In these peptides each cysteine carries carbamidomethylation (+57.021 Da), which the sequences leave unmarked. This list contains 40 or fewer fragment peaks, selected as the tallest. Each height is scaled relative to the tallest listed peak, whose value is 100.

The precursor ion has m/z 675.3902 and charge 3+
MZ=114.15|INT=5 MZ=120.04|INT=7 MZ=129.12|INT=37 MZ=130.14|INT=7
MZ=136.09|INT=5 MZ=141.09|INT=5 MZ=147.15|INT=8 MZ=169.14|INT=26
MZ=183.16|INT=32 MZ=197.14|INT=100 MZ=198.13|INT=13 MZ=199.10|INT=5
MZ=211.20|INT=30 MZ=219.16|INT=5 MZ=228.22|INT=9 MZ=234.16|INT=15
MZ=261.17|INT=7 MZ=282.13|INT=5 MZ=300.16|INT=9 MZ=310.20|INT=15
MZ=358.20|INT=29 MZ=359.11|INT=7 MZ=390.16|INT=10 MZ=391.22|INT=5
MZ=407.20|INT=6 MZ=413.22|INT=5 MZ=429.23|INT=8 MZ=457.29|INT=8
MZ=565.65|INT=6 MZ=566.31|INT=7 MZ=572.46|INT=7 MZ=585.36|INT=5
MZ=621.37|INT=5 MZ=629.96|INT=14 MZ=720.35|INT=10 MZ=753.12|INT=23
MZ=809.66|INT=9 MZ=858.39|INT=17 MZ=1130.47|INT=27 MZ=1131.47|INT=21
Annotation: 147.15 [y1 +K], 234.16 [y2 +S], 390.16 [y4 +GV], 720.35 [y8], 1130.47 [y12], 565.65 [y12++], 629.96 [y13++ +K], 753.12 [y15++ +FV], 809.66 [y16++ +L], 858.39 [y17++ +P], 572.46 [y17+++], 197.14 [b2 +[Delta:H(2)C(2)]-LG], 310.20 [b3 +L], 407.20 [b4 +P], 129.12 [y1-H2O], 169.14 [a2], 282.13 [a3], 120.04 [imm(F)], 1131.47 [y12 isotope]
Best hit: [Delta:H(2)C(2)]-LGLPLFVKPANQGSSVGVSK 0.85
Mods: an acetaldehyde adduct on the N-terminus
Calculated mass: 2023.1466 Da
Residues whose order the peaks leave open: L1-G2, F6-V7, P9-Q12, G13-V16, G17-V18

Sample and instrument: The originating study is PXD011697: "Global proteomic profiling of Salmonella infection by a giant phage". Sampled organism(s): Salmonella phage SPN3US. Sample details: material: cells; medium: M9CA medium with glucose. Digestion protease: trypsin. Spectra were acquired on Orbitrap Fusion Lumos. The fragment scans are low resolution (about ±0.5 m/z).